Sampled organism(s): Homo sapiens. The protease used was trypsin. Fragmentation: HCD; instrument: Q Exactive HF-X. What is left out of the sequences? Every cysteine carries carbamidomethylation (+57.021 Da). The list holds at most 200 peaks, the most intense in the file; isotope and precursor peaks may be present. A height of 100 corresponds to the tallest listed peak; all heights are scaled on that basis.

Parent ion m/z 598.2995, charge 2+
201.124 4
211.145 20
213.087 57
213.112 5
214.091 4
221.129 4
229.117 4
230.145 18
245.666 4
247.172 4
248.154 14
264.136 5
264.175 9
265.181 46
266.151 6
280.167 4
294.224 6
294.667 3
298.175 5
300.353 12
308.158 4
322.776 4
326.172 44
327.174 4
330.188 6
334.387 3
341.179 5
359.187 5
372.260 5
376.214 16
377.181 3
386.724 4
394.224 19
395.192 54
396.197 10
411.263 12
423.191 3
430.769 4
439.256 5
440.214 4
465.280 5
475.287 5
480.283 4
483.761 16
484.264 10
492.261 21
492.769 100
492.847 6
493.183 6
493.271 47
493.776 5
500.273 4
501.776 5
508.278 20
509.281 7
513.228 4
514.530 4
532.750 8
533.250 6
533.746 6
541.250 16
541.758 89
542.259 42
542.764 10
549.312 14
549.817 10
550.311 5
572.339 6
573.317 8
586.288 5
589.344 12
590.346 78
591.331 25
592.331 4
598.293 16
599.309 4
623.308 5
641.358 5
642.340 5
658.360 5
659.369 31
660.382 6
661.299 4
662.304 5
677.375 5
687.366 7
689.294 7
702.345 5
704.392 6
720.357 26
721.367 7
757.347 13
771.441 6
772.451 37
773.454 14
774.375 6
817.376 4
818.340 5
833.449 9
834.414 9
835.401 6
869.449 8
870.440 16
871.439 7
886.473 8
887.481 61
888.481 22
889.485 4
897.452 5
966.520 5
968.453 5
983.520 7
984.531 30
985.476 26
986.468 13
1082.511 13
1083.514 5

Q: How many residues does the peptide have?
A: The peptide has 10 residues.

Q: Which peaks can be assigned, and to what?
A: int DL-28 at 201.124, b2 at 211.145, int PD at 213.087, int PD iso1 at 214.091, int DL at 229.117, y2-18 at 247.172, y2-17 at 248.154, y2 at 265.181, a3 at 298.175, b3-18 at 308.158, b3 at 326.172, b3 iso1 at 327.174, y6-98^2 at 330.188, y3-18 at 376.214, y3 at 394.224, a4 at 411.263, b4 at 439.256, int PVEN at 440.214, y4-18 at 475.287, y9-98^2 at 492.769, y9-98^2 iso1 at 493.271, y9-98^2 iso2 at 493.776, b5-98 at 508.278, b5-98 iso1 at 509.281, y9-18^2 at 532.750, y9-18^2 iso1 at 533.250, y9^2 at 541.758, y9^2 iso1 at 542.259, y9^2 iso2 at 542.764, parent-98^2 at 549.312, parent-98^2 iso1 at 549.817, y5-18 at 572.339, y5-17 at 573.317, y5 at 590.346, y6-98 at 659.369, int PDLS(ph)PV at 689.294, b7-98 at 704.392, y6 at 757.347, y7-98 at 772.451, y7-98 iso1 at 773.454, b8-98 at 833.449, y8-98 at 887.481, y8-98 iso1 at 888.481, y8-98 iso2 at 889.485, y9-98 at 984.531, y9 at 1082.511, y9 iso1 at 1083.514

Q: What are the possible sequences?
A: LPDLS(ph)PVENK(+4) (0.99)

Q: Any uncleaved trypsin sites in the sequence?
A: None.

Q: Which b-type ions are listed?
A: b2, b3 and b4.

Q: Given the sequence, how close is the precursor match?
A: Theoretical m/z = 598.2990, thus error = +0.8 ppm.